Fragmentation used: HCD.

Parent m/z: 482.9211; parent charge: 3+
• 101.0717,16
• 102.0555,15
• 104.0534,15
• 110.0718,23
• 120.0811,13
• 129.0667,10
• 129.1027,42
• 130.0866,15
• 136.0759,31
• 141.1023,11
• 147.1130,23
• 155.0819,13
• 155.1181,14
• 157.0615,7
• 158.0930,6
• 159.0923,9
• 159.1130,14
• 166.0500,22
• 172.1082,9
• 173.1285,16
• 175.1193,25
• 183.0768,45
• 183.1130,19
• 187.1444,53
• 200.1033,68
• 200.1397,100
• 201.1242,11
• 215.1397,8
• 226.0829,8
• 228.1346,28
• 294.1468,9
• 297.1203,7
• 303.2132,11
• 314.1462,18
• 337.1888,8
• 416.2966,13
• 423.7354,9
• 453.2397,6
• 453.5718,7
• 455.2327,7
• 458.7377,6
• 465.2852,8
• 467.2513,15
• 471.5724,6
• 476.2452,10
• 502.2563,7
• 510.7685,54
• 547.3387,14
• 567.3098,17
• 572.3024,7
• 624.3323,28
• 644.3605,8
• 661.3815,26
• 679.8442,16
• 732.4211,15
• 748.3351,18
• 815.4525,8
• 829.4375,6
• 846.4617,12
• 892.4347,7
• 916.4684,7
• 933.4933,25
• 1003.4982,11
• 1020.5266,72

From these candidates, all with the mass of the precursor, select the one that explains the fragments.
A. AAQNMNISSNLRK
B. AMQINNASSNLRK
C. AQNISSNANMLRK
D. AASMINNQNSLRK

AQNISSNANMLRK, labeled C. Count of matched b and y ions: 3 for A, 3 for B, 16 for C and 3 for D.

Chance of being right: 99%
Annotated peaks:
| m/z | ion |
|---|---|
| 200.14 | y3-NH3^2+ |
| 1020.53 | y9 |
| 200.10 | b2 |
| 510.77 | y9^2+ |
| 183.08 | b2-NH3 |
| 129.10 | y1-H2O |
| 228.13 | int(NI) |
| 624.33 | y11^2+ |
| 661.38 | y5 |
| 933.49 | y8 |
| 147.11 | y1 |
| 183.11 | int(IS-H2O) |
| 314.15 | b3 |
| 567.31 | y10^2+ |
| 101.07 | Q immonium |
| 679.84 | y12-NH3^2+ |
| 173.13 | int(IS-CO) |
| 130.09 | y1-NH3 |
| 732.42 | y6 |
| 467.25 | y8^2+ |
| 104.05 | M immonium |
| 547.34 | y4 |
| 416.30 | y3 |
| 846.46 | y7 |
| 201.12 | int(IS) |
| 1003.50 | y9-NH3 |
| 303.21 | y2 |
| 172.11 | a2 |
| 423.74 | y7^2+ |
| 644.36 | y5-NH3 |
| 502.26 | y9-NH3^2+ |
| 916.47 | y8-NH3 |
| 297.12 | b3-NH3 |
| 829.44 | y7-NH3 |
| 458.74 | y8-NH3^2+ |